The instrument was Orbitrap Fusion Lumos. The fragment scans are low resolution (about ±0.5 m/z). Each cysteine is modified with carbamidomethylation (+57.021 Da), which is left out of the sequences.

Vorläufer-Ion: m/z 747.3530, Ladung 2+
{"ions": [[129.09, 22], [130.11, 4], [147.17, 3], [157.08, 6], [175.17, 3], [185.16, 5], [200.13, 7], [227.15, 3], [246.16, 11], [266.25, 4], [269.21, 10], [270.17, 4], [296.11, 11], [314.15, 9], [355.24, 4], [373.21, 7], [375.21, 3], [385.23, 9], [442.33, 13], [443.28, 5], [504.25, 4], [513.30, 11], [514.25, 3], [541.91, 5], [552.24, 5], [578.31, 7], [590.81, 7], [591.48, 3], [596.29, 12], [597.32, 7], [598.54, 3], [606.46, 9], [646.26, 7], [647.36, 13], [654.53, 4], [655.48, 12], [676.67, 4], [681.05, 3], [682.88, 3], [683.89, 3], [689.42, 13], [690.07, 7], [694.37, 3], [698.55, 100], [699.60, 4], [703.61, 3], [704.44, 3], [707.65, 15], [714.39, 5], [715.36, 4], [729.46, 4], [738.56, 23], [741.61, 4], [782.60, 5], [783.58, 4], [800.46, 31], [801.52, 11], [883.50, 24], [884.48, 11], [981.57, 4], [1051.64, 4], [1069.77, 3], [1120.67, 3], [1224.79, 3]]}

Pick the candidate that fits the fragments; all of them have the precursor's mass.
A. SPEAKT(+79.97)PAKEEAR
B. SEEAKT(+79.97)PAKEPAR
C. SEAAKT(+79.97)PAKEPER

The answer is A, SPEAKT(+79.97)PAKEEAR. How many b and y ions match? 14 for A, 3 for B and 4 for C.

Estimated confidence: high
Fragment annotation:
698.55 → parent-H3PO4^2
800.46 → y7
883.50 → y8-H3PO4
738.56 → parent-H2O^2
442.33 → y8-H3PO4^2
655.48 → y11^2
596.29 → b6-H3PO4
513.30 → b5
801.52 → y7 M+1
296.11 → b3-H2O
246.16 → y2
884.48 → y8-H3PO4 M+1
314.15 → b3
385.23 → b4
606.46 → y11-H3PO4^2
590.81 → y10^2
185.16 → b2
541.91 → y10-H3PO4^2
504.25 → y4
981.57 → y8
175.17 → y1
694.37 → b6
375.21 → y3
514.25 → b5 M+1